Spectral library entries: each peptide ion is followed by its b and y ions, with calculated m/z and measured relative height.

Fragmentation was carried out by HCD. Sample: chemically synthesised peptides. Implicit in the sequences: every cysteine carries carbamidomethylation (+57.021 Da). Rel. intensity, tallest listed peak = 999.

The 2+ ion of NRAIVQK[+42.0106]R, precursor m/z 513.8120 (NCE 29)
peak 175.119 / 999 (y1)
peak 271.151 / 310 (b2)
peak 345.224 / 90 (y2)
peak 426.756 / 80 (b7^2)
peak 455.272 / 340 (b4)
peak 473.283 / 280 (y3)
peak 554.341 / 390 (b5)
peak 572.352 / 390 (y4)
peak 682.399 / 380 (b6)
peak 685.436 / 370 (y5)
peak 756.473 / 969 (y6)
peak 852.505 / 380 (b7)

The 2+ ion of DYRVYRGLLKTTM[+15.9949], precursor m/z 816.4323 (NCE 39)
peak 166.053 / 833 (y1)
peak 267.101 / 500 (y2)
peak 279.098 / 416 (b2)
peak 427.219 / 250 (b6^2)
peak 435.199 / 833 (b3)
peak 512.272 / 83 (b8^2)
peak 534.267 / 250 (b4)
peak 568.814 / 166 (b9^2)
peak 599.337 / 333 (y10^2)
peak 632.862 / 916 (b10^2)
peak 683.385 / 250 (b11^2)
peak 697.330 / 166 (b5)
peak 733.909 / 250 (b12^2)
peak 758.919 / 999 (y12^2)
peak 853.432 / 83 (b6)
peak 1136.621 / 583 (b9)

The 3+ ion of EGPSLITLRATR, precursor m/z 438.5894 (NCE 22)
peak 308.698 / 20 (y5^2)
peak 359.222 / 300 (y6^2)
peak 415.764 / 999 (y7^2)
peak 472.306 / 350 (y8^2)
peak 515.822 / 240 (y9^2)
peak 564.348 / 120 (y10^2)
peak 592.859 / 40 (y11^2)

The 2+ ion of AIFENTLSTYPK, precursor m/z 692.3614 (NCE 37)
peak 147.113 / 150 (y1)
peak 185.128 / 480 (b2)
peak 244.166 / 999 (y2)
peak 332.197 / 70 (b3)
peak 407.229 / 290 (y3)
peak 461.239 / 20 (b4)
peak 508.277 / 120 (y4)
peak 595.309 / 320 (y5)
peak 676.330 / 10 (b6)
peak 708.393 / 160 (y6)
peak 809.440 / 110 (y7)
peak 923.483 / 250 (y8)
peak 1052.526 / 140 (y9)
peak 1199.594 / 120 (y10)

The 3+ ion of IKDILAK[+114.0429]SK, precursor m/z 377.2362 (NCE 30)
peak 147.113 / 100 (y1)
peak 234.145 / 549 (y2)
peak 235.652 / 10 (b4^2)
peak 242.186 / 140 (b2)
peak 274.164 / 30 (y4^2)
peak 330.706 / 10 (y5^2)
peak 357.213 / 490 (b3)
peak 470.297 / 410 (b4)
peak 476.283 / 689 (y3)
peak 508.809 / 90 (y8^2)
peak 547.320 / 999 (y4)
peak 583.381 / 70 (b5)
peak 654.419 / 20 (b6)
peak 660.404 / 120 (y5)
peak 773.488 / 20 (y6)
peak 888.515 / 40 (y7)

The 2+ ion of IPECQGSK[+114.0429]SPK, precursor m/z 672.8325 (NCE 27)
peak 211.144 / 30 (b2)
peak 244.166 / 70 (y2)
peak 331.198 / 40 (y3)
peak 340.187 / 30 (b3)
peak 503.243 / 10 (y8^2)
peak 567.764 / 40 (y9^2)
peak 616.290 / 999 (y10^2)
peak 628.276 / 10 (b5)
peak 660.367 / 20 (y5)
peak 717.389 / 70 (y6)
peak 845.448 / 30 (y7)
peak 1005.478 / 80 (y8)
peak 1014.467 / 20 (b8)
peak 1101.499 / 60 (b9)
peak 1134.521 / 100 (y9)
peak 1231.574 / 50 (y10)

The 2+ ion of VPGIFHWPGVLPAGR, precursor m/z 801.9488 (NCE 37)
peak 175.119 / 130 (y1)
peak 197.128 / 90 (b2)
peak 254.150 / 140 (b3)
peak 367.234 / 70 (b4)
peak 400.230 / 130 (y4)
peak 513.314 / 40 (y5)
peak 651.361 / 70 (b6)
peak 669.404 / 50 (y7)
peak 752.415 / 70 (y14^2)
peak 766.457 / 999 (y8)
peak 837.441 / 50 (b7)
peak 934.493 / 40 (b8)
peak 952.536 / 320 (y9)
peak 1089.595 / 190 (y10)
peak 1236.664 / 110 (y11)
peak 1406.769 / 50 (y13)

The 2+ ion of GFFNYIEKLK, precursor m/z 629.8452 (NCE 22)
peak 147.113 / 150 (y1)
peak 205.097 / 230 (b2)
peak 260.197 / 110 (y2)
peak 352.166 / 559 (b3)
peak 454.266 / 60 (y7^2)
peak 527.800 / 999 (y8^2)
peak 601.334 / 130 (y9^2)
peak 907.525 / 829 (y7)
peak 999.493 / 70 (b8)
peak 1054.593 / 330 (y8)
peak 1112.578 / 150 (b9)

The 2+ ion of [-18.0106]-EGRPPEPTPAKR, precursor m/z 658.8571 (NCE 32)
peak 175.119 / 999 (y1)
peak 303.214 / 20 (y2)
peak 325.162 / 889 (b3)
peak 423.709 / 10 (b8^2)
peak 448.253 / 20 (y8^2)
peak 471.304 / 80 (y4)
peak 496.780 / 330 (y9^2)
peak 574.830 / 20 (y10^2)
peak 648.310 / 430 (b6)
peak 669.404 / 549 (y6)
peak 798.447 / 30 (y7)
peak 846.410 / 140 (b8)
peak 895.500 / 60 (y8)
peak 992.552 / 579 (y9)
peak 1014.500 / 100 (b10)
peak 1142.595 / 539 (b11)